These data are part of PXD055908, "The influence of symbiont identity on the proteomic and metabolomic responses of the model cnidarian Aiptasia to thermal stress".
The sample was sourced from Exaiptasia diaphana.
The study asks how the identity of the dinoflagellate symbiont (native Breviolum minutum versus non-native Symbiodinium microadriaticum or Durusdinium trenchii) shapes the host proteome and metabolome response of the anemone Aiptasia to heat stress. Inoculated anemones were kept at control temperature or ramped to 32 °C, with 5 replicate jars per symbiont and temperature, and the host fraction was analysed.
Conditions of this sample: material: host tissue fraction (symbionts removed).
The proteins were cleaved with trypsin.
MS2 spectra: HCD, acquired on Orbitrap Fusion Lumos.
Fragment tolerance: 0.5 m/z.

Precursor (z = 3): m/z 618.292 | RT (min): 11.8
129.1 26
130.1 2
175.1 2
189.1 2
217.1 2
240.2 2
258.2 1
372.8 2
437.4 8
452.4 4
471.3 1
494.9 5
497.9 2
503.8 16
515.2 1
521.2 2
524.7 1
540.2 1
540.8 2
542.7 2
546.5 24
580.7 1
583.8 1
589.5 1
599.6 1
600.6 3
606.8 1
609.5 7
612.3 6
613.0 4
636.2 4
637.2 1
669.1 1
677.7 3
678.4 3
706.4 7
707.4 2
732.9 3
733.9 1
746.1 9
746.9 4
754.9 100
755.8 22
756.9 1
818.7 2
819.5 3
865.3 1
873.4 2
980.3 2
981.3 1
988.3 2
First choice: SEKPGHGGDDEQTPSRR
Conf.: 99%
Other possibilities: n/a
Chemical formula: C73H117N27O30
Bonds covered: 7 of 16
Order not shown by the fragments: S1-K3, G7-D9, E11-R16
Fragment annotation:
y(14)²⁺ 754.9
y(15)³⁺ or b(11)-H2O²⁺ 546.5
y(14)³⁺ 503.8
y(14)-H2O²⁺ 746.1
y(7)²⁺ 437.4
y(13)²⁺ 706.4
y(11)²⁺ 609.5
precursor-H2O³⁺ 612.3
y(8)²⁺ 494.9
b(6) 636.2
y(12)³⁺ 452.4
y(12)²⁺ 677.7
y(1) 175.1
a(2) 189.1
b(6) M+1 637.2